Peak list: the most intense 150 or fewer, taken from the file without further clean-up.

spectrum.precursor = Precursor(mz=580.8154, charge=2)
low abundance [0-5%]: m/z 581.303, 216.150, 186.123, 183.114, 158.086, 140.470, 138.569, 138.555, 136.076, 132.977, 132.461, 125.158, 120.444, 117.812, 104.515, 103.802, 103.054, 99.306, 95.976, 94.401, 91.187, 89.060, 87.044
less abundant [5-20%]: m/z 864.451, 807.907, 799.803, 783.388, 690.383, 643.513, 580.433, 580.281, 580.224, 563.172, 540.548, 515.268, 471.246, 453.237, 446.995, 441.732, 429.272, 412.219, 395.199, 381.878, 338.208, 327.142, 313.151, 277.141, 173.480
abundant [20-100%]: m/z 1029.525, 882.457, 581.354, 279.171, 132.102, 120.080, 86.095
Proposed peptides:
  ELLDPTNVFI, fairly high, 90%
PTMs: none
Formula: C54H85N11O17
Calculated monoisotopic mass: 1159.6125 Da
Share of listed intensity explained: 60%
Cleavages seen: 4 of 9
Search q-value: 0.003
Taxon: Homo sapiens
Neutral mass: 1159.616 Da
Order taken from the database: E1-D4, P5-N7
Marked peaks: 132.102 y(1), 279.171 y(2), 690.383 y(6), 471.246 b(4), 783.388 b(7), 882.457 b(8), 1029.525 b(9), 338.208 b(3)-18, 453.237 b(4)-18, 864.451 b(8)-18, 313.151 internal-PTN, 412.219 internal-PTNV, 86.095 immonium L/I, 120.080 immonium F

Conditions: Species sampled: Homo sapiens. Sample details: run type: fraction series; strain: SK-N-MC expressing HLA-A*02:01; material: cells; health: Ewing sarcoma; treatment: untreated; extract: HLA class I peptides (bb7.2 immunoprecipitation); fraction: 6. The peptides went into the measurement without being digested by a protease. Data were collected on Orbitrap Fusion.